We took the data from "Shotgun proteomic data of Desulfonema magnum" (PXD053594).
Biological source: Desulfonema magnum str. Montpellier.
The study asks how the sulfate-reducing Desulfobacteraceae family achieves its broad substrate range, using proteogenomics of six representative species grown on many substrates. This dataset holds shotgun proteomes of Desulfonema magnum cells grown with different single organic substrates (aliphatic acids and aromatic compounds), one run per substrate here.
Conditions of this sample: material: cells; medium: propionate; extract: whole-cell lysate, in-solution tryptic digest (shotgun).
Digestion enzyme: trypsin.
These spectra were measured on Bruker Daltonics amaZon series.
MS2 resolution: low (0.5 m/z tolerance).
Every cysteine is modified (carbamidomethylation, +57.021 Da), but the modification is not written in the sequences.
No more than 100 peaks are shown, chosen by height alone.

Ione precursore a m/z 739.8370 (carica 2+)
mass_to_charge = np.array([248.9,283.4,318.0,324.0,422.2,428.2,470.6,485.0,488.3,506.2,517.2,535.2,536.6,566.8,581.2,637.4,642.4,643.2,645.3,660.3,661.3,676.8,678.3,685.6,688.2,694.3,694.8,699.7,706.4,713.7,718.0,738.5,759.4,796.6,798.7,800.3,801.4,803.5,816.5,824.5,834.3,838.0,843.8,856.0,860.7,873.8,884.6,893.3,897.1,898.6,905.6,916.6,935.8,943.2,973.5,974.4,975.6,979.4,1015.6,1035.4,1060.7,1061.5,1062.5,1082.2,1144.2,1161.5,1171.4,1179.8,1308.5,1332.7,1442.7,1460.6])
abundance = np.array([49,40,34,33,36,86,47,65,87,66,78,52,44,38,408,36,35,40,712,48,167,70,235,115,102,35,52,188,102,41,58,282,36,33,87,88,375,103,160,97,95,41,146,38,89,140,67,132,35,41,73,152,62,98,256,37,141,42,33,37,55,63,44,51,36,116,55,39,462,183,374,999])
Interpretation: GLFTSGDGVGCSGHK
ID confidence: 99%
Not ruled out: none close
Modified residues: only the fixed ones
Matched intensity: 40%
Bonds covered: 8 of 14
Protein match: AprA (aprA, A6YCU3)
Position in protein: 451-465
Protein's organism: Desulfonema magnum
Neutral mass: 1477.659 Da
Specificity: one end was not made by the enzyme
Stretches of unproven order: G1-L2, T4-S5, G8-V9, G10-C11, S12-H14
Labelled peaks: 428.2 [y4], 645.3 [y6], 801.4 [y8], 916.6 [y9], 973.5 [y10], 1161.5 [y12], 581.2 [y12^2], 1308.5 [y13], 506.2 [b5], 678.3 [b7], 834.3 [b9], 1332.7 [b14], 488.3 [b5-H2O], 660.3 [b7-H2O], 816.5 [b9-H2O], 974.4 [y10+i]